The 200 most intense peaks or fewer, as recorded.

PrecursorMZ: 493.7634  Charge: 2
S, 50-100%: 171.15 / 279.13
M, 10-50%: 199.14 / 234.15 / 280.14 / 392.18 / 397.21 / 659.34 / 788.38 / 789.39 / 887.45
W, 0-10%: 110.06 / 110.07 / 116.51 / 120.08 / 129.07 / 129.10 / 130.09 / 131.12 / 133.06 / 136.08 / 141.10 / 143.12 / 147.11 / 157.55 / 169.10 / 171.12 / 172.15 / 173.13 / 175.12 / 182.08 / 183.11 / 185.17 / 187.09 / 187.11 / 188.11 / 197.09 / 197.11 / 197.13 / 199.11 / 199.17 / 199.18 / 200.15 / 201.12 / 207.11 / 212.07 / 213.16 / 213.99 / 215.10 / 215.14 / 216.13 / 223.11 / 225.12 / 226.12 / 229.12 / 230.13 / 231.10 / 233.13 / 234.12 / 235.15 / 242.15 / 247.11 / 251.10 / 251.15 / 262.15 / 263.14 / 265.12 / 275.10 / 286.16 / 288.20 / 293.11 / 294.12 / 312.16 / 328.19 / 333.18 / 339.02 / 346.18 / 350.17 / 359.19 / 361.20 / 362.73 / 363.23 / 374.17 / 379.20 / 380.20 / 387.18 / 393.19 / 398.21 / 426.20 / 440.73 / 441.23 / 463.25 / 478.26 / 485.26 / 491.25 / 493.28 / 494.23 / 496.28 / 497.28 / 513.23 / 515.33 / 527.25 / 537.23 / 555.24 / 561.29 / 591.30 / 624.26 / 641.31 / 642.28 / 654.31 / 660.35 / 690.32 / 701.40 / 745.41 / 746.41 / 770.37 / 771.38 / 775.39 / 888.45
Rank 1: VVEYVYSK
Confidence: 99%
Competing matches: none
Modified residues: none; Formula: C47H71N9O14; Theoretical neutral mass: 985.5120 Da; Precursor error: +0.2 ppm; Bond coverage: 7 of 7; From protein: NAD-dependent malic enzyme, mitochondrial isoform X1 (me2, A0AC58JIG3); Position in protein: 529-536; Protein's organism: Danio rerio
Ion assignments:
y1-18 129.10
y1-17 130.09
Imm-Y 136.08
y1 147.11
a2 171.15
a2+i 172.15
b2 199.14
b2+i 200.15
internal-VE-28 201.12
y2-18 216.13
internal-YS-28 223.11
internal-VE 229.12
y2 234.15
internal-YV-28 235.15
internal-YS 251.10
internal-YV 263.14
internal-EY-28 265.12
internal-EY-18 275.10
internal-EY 293.11
internal-EY+i 294.12
b3 328.19
internal-VYS 350.17
internal-VEY-18 374.17
y3-18 379.20
internal-VEY 392.18
internal-VEY+i 393.19
y3 397.21
y3+i 398.21
internal-YVY 426.20
a4 463.25
y4-18 478.26
p-17^2 485.26
b4 491.25
y4 496.28
y4+i 497.28
internal-EYVY 555.24
y5 659.34
y5+i 660.35
y6-18 770.37
y6 788.38
y6+i 789.39
y7 887.45
y7+i 888.45

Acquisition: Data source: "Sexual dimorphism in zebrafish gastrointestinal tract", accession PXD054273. organism=Danio rerio. Label-free proteomics of the zebrafish gastrointestinal tract to identify proteins underlying sexual dimorphism in digestion, absorption and drug metabolism. Sample conditions: material: gastrointestinal tract. The protease used was trypsin. These are HCD spectra acquired on Q Exactive HF.